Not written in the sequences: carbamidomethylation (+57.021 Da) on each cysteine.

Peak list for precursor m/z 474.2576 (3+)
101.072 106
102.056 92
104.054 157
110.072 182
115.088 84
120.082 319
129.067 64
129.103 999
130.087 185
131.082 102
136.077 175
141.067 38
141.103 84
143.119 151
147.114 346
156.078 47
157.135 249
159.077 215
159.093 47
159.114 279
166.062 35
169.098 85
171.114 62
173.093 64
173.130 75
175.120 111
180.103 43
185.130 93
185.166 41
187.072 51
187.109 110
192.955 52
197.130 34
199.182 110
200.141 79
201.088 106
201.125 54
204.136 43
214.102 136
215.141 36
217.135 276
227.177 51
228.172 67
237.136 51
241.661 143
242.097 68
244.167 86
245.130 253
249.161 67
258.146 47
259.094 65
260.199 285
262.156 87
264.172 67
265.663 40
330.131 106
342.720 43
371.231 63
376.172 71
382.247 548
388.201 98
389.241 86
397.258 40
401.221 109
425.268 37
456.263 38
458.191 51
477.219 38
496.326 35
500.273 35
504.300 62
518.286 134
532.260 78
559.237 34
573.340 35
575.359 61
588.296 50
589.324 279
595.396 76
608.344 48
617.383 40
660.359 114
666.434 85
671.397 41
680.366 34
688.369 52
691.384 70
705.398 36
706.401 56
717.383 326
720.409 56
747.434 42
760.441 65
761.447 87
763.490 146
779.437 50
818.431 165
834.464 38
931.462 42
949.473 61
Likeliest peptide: VKPFMTGAAEQ(deam)IK [confident, 99%]
Mods: deamidation on Q11; Explained intensity: 37%; Bonds covered: 10 of 12; Residues whose order the peaks leave open: V1-K2, P3-F4
Peaks accounted for: 102.056 is Imm-E | 104.054 is Imm-M | 120.082 is Imm-F | 129.103 is y1-H2O | 130.087 is y1-NH3 | 147.114 is y1 | 228.172 is b2 | 260.199 is y2 | 330.131 is AEQ(deam) internal | 371.231 is y3-H2O | 376.172 is PFM internal | 389.241 is y3 | 477.219 is PFMT internal | 500.273 is y4-H2O | 518.286 is y4 | 588.296 is y11-H2O^2 | 589.324 is y5 | 660.359 is y6 | 717.383 is y7 | 818.431 is y8 | 931.462 is y9-H2O | 949.473 is y9

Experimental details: The sample comes from Homo sapiens. Conditions of this sample: material: saliva; clinical group: healthy; fraction: 3. Protease used: trypsin. Fragmentation mode: HCD.